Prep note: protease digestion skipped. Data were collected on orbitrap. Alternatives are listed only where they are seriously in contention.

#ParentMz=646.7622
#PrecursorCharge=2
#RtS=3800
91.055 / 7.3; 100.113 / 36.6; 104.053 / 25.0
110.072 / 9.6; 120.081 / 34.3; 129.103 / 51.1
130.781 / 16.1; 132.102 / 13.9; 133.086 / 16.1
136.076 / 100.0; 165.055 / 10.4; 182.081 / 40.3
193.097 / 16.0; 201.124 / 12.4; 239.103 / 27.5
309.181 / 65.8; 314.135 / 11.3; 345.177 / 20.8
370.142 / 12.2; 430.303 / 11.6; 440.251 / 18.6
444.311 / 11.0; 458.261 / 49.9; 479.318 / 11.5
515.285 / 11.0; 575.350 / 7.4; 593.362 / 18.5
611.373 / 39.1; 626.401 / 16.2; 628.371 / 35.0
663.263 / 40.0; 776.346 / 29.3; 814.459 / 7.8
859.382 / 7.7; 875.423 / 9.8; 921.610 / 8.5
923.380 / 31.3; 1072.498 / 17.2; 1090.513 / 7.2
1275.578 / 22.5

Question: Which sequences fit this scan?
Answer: PTDYADIM[Oxidation]MGY (0.99)

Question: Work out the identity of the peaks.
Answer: {"y(1)": 182.08, "y(2)": 239.10, "y(3)": 370.14, "b(3)": 314.14, "b(6)": 663.26, "b(7)": 776.35, "b(8)": 923.38, "b(8)-CH4SO": 859.38, "imm(M)": 104.05, "imm(Y)": 136.08}

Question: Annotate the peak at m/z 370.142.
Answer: m/z 370.142 is labelled y(3), which refers to the last 3 residues (MGY), charge 1+.

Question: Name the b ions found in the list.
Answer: b3, b6, b7 and b8.

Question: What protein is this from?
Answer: Zinc finger CCCH domain-containing protein 7B (ZC3H7B, Q9UGR2), residues 832 to 842.